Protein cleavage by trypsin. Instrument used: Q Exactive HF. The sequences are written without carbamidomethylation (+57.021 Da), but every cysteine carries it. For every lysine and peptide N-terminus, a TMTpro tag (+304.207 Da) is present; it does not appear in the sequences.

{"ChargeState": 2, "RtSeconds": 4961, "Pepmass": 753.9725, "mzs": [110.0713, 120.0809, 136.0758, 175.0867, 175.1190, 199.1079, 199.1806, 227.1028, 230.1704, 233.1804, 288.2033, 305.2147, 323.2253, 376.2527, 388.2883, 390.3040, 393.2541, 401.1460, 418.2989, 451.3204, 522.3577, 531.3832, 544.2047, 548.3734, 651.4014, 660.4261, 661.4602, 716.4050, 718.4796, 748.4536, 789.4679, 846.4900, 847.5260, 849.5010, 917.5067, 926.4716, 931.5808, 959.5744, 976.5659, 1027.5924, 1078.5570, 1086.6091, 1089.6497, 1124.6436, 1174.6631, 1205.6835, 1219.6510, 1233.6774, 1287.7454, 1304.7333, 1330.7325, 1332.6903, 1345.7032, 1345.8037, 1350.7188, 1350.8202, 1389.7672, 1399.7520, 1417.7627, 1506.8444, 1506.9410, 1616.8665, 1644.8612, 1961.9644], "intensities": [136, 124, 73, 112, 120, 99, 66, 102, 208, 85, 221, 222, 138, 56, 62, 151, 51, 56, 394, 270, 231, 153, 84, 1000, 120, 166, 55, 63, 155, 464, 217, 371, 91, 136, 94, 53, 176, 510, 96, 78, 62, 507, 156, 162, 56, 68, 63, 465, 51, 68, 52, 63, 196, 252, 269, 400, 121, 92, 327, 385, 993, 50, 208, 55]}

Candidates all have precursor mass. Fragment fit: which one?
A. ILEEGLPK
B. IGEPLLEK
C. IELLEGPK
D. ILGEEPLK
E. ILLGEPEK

A - ILEEGLPK.

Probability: 99%
Matched peaks: tag ion = 305.2147 | a1 = 390.3040 | b1 = 418.2989 | y1 = 451.3204 | b2 = 531.3832 | y2 = 548.3734 | b3 = 660.4261 | y3 = 661.4602 | y4 = 718.4796 | b4 = 789.4679 | b5 = 846.4900 | y5 = 847.5260 | a6 = 931.5808 | b6 = 959.5744 | y6 = 976.5659 | y7 = 1089.6497 | parent = 1506.9410